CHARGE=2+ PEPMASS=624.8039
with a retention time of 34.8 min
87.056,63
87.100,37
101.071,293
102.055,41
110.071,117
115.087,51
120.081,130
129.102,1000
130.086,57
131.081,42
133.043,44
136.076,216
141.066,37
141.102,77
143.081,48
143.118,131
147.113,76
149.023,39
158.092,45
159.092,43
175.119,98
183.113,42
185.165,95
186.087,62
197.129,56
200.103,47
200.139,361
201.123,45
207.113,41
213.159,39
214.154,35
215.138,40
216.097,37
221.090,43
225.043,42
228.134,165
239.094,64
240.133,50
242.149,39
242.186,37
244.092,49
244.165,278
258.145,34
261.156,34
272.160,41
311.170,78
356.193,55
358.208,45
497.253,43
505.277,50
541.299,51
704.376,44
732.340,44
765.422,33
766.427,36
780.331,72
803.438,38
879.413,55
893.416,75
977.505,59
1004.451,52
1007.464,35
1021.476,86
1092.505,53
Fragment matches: y1 147.11, y2 244.17, y3 358.21, y4 505.28, y6 780.33, y7 893.42, y8 1021.48, y9 1092.51, b2 228.13, b3 356.19, y1-NH3 130.09, y8-NH3 1004.45, a1 129.10, a2 200.14, internal AQ 200.10, internal QL-CO 214.15, internal QL 242.15, immonium N 87.06, immonium Q 101.07, immonium F 120.08, immonium C(cam) 133.04
Assignment: (cam)-VAQLC(cam)DFNPK
Match probability: 85%
Competing matches: another sequence or form (15%)
Precursor mass error: -2.9 ppm | Precursor neutral mass: 1247.593 Da

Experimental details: Sample details: material: lung. Digestion protease: trypsin. For these spectra the fragmentation method was HCD.